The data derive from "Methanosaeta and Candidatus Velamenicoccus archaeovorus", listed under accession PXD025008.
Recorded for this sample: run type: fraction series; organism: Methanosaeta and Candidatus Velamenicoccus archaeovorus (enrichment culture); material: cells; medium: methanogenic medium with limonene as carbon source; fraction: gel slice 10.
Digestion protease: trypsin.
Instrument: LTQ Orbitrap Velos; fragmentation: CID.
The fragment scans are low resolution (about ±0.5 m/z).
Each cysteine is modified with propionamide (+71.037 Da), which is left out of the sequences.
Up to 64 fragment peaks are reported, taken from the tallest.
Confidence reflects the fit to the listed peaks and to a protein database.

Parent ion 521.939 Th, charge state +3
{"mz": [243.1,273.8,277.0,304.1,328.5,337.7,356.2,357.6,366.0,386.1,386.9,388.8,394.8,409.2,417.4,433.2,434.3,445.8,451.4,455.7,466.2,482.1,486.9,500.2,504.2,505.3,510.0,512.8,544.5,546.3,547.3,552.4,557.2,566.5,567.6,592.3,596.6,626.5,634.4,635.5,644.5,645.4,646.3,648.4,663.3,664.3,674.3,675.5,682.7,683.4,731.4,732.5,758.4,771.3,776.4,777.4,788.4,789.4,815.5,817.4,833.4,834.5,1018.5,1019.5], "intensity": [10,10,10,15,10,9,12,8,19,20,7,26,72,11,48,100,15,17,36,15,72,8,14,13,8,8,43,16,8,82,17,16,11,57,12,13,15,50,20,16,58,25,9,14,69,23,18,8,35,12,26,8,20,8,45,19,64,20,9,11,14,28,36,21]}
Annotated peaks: {"y3": 433.2, "y4": 546.3, "y7(2+)": 394.8, "b6": 663.3, "y7": 788.4, "y12(2+)": 644.5, "b11(2+)": 566.5, "b8(2+)": 417.4, "b7": 776.4, "b10(2+)": 510.0, "y8(2+)": 451.4, "b10": 1018.5, "y6": 731.4, "b7(2+)": 388.8, "b6 M+1": 664.3, "b10 M+1": 1019.5, "b7-H2O": 758.4, "y7 M+1": 789.4, "b7 M+1": 777.4, "y5": 674.3, "y4 M+1": 547.3, "b9(2+)": 445.8, "y2": 304.1, "y3 M+1": 434.3, "y9(2+)": 486.9, "b8": 833.4, "b5": 592.3, "b11-H2O(2+)": 557.2, "y4(2+)": 273.8, "y5(2+)": 337.7, "b8-H2O": 815.5, "y10(2+)": 544.5, "y7-NH3": 771.3, "y6 M+1": 732.5}
Ranking: {"IYSLDALGGQIEER": 0.99}
Mods: none
Molecular formula: C68H110N18O24
Calculated mass: 1562.7940 Da
Matched intensity: 67%
Backbone bonds with an ion: 10 of 13
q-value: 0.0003